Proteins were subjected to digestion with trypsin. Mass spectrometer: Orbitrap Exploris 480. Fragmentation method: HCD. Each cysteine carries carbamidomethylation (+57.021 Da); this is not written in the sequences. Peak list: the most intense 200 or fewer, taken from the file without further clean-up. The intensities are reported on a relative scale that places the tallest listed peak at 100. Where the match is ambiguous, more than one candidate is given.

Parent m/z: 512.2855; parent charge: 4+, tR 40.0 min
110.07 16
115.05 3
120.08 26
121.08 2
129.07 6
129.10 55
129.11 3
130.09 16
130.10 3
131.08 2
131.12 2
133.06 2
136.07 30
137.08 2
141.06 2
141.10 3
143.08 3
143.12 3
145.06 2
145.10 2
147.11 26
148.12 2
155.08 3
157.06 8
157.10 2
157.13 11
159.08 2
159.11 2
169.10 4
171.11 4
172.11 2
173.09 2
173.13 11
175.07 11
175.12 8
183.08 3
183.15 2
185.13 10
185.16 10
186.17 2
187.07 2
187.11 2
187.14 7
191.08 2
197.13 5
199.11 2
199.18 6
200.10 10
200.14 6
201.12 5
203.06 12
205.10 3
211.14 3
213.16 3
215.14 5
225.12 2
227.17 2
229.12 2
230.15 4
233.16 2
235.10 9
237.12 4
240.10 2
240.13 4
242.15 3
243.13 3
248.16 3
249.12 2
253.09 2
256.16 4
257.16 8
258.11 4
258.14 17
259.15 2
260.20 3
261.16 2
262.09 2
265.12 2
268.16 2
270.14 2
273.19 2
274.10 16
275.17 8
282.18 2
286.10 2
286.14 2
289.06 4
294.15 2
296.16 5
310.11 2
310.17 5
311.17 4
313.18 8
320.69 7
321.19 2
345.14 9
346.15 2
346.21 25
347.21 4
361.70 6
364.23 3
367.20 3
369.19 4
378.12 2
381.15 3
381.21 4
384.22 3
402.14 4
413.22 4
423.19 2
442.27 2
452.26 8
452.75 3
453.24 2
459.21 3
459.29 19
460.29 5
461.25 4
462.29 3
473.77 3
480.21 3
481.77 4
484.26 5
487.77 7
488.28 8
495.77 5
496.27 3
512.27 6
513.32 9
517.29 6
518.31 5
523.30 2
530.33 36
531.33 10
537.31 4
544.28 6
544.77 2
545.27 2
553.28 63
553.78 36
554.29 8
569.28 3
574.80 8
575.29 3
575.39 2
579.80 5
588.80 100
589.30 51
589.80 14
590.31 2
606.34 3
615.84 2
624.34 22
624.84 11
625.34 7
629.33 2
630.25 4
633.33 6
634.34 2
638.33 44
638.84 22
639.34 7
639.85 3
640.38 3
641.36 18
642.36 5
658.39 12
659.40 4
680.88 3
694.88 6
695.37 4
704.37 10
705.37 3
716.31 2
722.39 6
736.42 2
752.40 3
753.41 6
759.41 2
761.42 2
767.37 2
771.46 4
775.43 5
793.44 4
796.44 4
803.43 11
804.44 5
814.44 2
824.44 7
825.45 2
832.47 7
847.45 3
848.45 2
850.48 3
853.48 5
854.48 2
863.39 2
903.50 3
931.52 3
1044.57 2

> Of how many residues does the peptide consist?
20 amino acid residues.

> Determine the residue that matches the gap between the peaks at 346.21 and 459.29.
Spacing 113.08 -> leucine or isoleucine (L/I), residue mass 113.08.

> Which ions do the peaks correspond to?
147.11,y1+ +K
275.17,y2+ +Q
346.21,y3+ +A
459.29,y4+ +L
230.15,y4++
530.33,y5+ +A
658.39,y6+ +Q
771.46,y7+ +I
203.06,b2+ +SD
274.10,b3+ +A
345.14,b4+ +A
237.12,b5++ +K
796.44,b8+ +PLL
853.48,b9+ +G
495.77,b10++ +H
553.28,b11++ +D
369.19,b11+++
588.80,b12++ +A
638.33,b13++ +V
694.88,b14++ +I
129.10,y1-H2O+
130.09,y1-NH3+
257.16,y2-H2O+
258.14,y2-NH3+
442.27,y4-NH3+
641.36,y6-NH3+
544.28,b11-H2O++
579.80,b12-H2O++
629.33,b13-H2O++
175.07,a2+
143.08,internal AA
143.12,internal LG-CO
157.13,internal AL-CO
159.08,internal DA-CO
171.11,internal LG
172.11,internal QA-CO
183.15,internal PL-CO
185.13,internal AL
185.16,internal VI-CO
187.07,internal DA
199.18,internal LL-CO
200.10,internal QA
200.14,internal AK
211.14,internal PL
213.16,internal VI
227.17,internal LL
242.15,internal IQ
253.09,internal HD
256.16,internal ALA
258.11,internal DAA
286.14,internal DAV
310.11,internal GHD
313.18,internal IQA
384.22,internal QALA
423.19,internal LGHD
518.31,internal PLLGH
633.33,internal PLLGHD
110.07,imm H
130.10,y1-H2O+ 13C
148.12,y1+ 13C
186.17,internal VI-CO 13C
259.15,y2-NH3+ 13C
347.21,y3+ 13C
460.29,y4+ 13C
496.27,b10++ 13C
531.33,y5+ 13C
553.78,b11++ 13C
554.29,b11++ 13C2
589.30,b12++ 13C
589.80,b12++ 13C2
634.34,internal PLLGHD 13C
638.84,b13++ 13C
639.34,b13++ 13C2
639.85,b13++ 13C3
642.36,y6-NH3+ 13C
854.48,b9+ 13C

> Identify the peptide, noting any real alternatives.
SDAAKPLLGHDAVIQALAQK (prob. 99%)

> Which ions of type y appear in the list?
y1, y2, y3, y4, y5, y6 and y7.

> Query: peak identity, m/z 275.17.
Peak m/z 275.17 -> y2+: the last 2 residues (QK), charge 1+.

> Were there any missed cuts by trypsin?
None were missed.